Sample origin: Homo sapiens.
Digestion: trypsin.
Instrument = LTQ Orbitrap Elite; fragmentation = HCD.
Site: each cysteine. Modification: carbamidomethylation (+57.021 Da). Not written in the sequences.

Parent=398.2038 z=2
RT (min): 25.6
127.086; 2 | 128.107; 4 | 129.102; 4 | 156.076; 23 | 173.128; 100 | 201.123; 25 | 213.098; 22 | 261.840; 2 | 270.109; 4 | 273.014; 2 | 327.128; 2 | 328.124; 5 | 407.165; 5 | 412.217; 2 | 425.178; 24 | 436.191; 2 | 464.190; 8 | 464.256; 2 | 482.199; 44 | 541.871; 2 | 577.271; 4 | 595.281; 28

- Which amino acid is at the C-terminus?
  Histidine [H].

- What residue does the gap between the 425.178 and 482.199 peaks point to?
  A gap of 57.021 fits glycine (G), residue mass 57.021.

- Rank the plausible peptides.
  TVIGPDGH (very high)

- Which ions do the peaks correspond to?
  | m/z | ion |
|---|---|
| 156.076 | y1 |
| 173.128 | a2 |
| 201.123 | b2 |
| 213.098 | y2 |
| 270.109 | int. GPD |
| 327.128 | int. GPDG |
| 328.124 | y3 |
| 407.165 | y4-H2O |
| 425.178 | y4 |
| 464.190 | y5-H2O |
| 482.199 | y5 |
| 577.271 | y6-H2O |
| 595.281 | y6 |

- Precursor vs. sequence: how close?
  Calculated m/z 398.2034 implies an error of +1.0 ppm.

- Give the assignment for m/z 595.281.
  m/z 595.281 = y6; the last 6 residues (IGPDGH), charge 1+.